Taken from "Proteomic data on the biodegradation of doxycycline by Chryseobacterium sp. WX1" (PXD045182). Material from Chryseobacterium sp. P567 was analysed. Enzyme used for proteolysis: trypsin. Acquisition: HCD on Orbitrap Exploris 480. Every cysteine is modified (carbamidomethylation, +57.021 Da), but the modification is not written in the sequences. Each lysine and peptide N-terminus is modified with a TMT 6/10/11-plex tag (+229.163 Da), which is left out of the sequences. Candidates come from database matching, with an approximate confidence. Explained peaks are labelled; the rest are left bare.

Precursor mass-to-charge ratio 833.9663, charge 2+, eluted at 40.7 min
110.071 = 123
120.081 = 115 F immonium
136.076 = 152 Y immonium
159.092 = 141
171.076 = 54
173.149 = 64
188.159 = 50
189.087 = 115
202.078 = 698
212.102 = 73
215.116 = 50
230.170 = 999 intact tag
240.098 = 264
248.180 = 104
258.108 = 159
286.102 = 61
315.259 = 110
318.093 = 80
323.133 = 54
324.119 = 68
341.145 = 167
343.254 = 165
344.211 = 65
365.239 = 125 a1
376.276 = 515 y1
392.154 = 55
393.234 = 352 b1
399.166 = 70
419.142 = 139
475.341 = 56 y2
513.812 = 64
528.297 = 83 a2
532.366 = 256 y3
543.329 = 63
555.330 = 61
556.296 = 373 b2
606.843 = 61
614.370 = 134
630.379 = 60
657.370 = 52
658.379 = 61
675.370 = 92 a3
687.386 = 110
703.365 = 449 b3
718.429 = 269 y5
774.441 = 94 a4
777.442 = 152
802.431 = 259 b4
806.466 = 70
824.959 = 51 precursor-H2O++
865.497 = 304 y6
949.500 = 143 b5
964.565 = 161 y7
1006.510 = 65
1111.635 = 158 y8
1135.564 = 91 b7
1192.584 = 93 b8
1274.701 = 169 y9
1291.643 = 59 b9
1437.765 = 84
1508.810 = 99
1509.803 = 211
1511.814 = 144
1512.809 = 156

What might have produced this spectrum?
YYFVFGEGVK
Match probability: 0.99

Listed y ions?
y1, y2, y3, y5, y6, y7, y8 and y9.

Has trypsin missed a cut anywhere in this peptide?
None were missed.

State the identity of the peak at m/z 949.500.
At m/z 949.500: b5, corresponding to the first 5 residues (YYFVF), charge 1+.